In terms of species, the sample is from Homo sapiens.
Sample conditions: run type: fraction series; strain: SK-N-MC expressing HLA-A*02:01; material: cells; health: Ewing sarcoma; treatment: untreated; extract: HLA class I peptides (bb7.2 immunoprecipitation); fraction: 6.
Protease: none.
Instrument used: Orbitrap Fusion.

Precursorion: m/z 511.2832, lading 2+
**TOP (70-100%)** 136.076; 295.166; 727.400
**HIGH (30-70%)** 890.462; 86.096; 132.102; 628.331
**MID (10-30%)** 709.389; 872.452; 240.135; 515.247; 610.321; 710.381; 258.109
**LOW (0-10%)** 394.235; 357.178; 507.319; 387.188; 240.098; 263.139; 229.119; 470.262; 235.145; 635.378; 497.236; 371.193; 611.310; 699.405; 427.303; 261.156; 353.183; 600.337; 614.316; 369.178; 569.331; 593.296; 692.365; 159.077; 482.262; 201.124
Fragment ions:
ion	m/z
y1 +L	132.102
y2 +Y	295.166
y3 +V	394.235
y4 +I	507.319
y5 +Q	635.378
b2 +GT	159.077
b4 +VE	387.188
b5 +Q	515.247
b6 +I	628.331
b7 +V	727.400
b8 +Y	890.462
b3-H2O	240.135
b4-H2O	369.178
b5-H2O	497.236
b6-H2O	610.321
b6-NH3	611.310
b7-H2O	709.389
b8-H2O	872.452
a6	600.337
a7	699.405
int(TV)	201.124
int(VE)	229.119
int(VY-CO)	235.145
int(EQ-H2O)	240.098
int(EQ)	258.109
int(VY)	263.139
int(EQI-H2O)	353.183
int(VEQ)	357.178
int(EQI)	371.193
int(VEQI)	470.262
imm. L/I	86.096
imm. Y	136.076
Interpretation: GTVEQIVYL (0.99)
Modifications: none | Calculated monoisotopic mass: 1020.5492 Da | Precursor mass error: +2.6 ppm | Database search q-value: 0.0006 | From protein: Importin subunit alpha-1 (KPNA2, P52292) | Protein's organism: Homo sapiens | Neutral mass: 1020.552 Da